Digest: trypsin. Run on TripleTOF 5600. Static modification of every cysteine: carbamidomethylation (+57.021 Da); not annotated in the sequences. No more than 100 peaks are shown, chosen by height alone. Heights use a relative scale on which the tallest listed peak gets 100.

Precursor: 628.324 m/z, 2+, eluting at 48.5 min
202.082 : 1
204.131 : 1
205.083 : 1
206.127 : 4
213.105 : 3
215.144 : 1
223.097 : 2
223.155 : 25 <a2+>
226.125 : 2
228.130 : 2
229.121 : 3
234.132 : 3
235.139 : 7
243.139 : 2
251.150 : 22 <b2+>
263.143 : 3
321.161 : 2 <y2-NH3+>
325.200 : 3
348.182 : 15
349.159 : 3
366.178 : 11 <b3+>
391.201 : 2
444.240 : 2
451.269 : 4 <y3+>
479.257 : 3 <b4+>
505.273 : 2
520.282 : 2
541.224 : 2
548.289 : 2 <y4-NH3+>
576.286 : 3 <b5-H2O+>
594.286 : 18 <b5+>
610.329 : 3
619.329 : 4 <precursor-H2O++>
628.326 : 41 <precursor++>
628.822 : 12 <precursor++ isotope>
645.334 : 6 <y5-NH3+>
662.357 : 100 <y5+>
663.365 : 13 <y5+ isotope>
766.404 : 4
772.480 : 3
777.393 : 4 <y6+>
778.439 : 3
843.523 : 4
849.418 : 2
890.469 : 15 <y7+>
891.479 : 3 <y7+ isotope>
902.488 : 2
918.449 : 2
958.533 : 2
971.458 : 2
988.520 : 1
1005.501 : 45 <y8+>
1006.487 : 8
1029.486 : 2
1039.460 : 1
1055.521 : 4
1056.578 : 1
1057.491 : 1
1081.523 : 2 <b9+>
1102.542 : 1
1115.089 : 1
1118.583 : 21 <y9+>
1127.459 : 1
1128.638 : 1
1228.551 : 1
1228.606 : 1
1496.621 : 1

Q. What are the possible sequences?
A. HLDLDPNLYR (secure)

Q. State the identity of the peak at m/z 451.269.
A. The peak at m/z 451.269 is assigned to y3+, which represents the last 3 residues (LYR), charge 1+.

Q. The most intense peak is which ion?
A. For m/z 662.357, the assignment is y5+: the last 5 residues (PNLYR), charge 1+.

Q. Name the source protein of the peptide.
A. Myosin motor domain-containing protein (GSONMT00015812001, A0A060XNK2), residues 817 to 826; the same sequence is also encoded elsewhere (other genes: 3).